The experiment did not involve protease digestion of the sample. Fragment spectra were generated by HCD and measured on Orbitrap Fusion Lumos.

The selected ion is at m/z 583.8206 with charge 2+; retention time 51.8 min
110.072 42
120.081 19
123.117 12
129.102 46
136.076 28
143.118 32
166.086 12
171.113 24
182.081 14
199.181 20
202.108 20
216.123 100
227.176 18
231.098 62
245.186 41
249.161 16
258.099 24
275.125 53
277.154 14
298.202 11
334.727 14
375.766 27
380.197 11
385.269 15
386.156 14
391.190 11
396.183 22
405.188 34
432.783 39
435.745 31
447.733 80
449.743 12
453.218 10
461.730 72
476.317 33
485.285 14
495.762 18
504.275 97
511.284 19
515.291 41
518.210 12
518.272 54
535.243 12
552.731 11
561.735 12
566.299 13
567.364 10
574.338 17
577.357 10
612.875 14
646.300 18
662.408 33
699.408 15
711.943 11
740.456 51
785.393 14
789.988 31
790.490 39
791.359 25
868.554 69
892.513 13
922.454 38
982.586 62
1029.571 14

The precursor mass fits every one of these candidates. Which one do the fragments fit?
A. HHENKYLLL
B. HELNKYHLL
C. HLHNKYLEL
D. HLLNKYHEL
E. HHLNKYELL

A, namely HHENKYLLL.

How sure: 0.99
Marked peaks:
- imm H, 110.072
- imm Y, 136.076
- y2-18, 227.176
- y2, 245.186
- b2, 275.125
- b3-18, 386.156
- b6-18^2, 396.183
- b6^2, 405.188
- b7-17^2, 453.218
- b7^2, 461.730
- y8^2, 515.291
- b4, 518.210
- b8^2, 518.272
- b5, 646.300
- b6-18, 791.359
- y7, 892.513
- b7, 922.454
- y8, 1029.571